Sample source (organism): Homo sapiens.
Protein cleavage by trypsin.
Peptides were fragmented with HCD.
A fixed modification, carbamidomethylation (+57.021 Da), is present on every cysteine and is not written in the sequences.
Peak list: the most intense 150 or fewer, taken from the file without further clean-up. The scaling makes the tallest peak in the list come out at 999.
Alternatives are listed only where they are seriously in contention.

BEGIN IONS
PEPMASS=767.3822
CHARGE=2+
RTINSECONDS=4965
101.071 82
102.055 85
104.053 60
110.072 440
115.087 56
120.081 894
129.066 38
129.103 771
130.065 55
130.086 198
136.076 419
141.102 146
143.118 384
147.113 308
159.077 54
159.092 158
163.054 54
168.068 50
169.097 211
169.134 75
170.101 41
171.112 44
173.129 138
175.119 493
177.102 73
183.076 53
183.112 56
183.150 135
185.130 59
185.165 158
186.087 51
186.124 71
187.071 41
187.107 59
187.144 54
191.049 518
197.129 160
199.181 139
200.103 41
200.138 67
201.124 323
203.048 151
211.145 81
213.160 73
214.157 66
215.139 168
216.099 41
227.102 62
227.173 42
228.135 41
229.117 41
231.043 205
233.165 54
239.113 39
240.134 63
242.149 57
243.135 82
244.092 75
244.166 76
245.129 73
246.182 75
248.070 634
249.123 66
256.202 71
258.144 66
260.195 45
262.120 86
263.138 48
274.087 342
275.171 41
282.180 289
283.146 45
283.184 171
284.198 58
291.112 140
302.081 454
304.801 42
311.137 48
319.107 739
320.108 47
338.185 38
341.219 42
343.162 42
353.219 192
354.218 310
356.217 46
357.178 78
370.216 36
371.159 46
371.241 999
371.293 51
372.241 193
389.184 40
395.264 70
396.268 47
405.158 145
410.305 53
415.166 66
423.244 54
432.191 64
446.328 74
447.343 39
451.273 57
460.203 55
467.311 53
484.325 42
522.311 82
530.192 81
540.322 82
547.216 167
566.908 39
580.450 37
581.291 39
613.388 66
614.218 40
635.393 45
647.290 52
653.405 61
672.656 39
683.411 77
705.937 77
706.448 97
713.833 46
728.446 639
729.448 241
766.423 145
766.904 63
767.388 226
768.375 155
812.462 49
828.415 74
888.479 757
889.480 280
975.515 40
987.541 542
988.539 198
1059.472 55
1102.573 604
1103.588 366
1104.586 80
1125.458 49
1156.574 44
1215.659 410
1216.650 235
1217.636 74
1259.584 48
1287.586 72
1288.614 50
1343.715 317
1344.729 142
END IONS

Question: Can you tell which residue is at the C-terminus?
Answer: Arginine (R).

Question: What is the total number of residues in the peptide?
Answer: Its length is 13 residues.

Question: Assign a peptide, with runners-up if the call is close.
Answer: [Carbamyl]-M[Oxidation]GALDVCPFIPVR (almost certain)

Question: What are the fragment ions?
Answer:
371.241,y3
120.081,immonium F
888.479,y7
319.107,b3
728.446,y6
248.070,b2
1102.573,y9
987.541,y8
191.049,b1
175.119,y1
1215.659,y10
201.124,LD-CO internal
1343.715,y12
354.218,y3-NH3
889.480,y7 13C
729.448,y6 13C
988.539,y8 13C
372.241,y3 13C
547.216,b5
197.129,PV internal
405.158,CPF internal
1344.729,y12 13C
291.112,a3
183.150,IP-CO internal
101.071,GA-CO internal
211.145,IP internal
357.178,GALD internal
169.134,PV-CO internal
245.129,PF internal
432.191,b4
104.053,immonium M
185.130,AL internal
242.149,GAL internal
163.054,a1
320.108,b3 13C
356.217,y6-NH3²⁺
484.325,y4
229.117,LD internal
129.066,GA internal

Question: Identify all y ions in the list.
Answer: y1, y3, y4, y6, y7, y8, y9, y10 and y12.

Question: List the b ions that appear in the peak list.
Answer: b1, b2, b3, b4 and b5.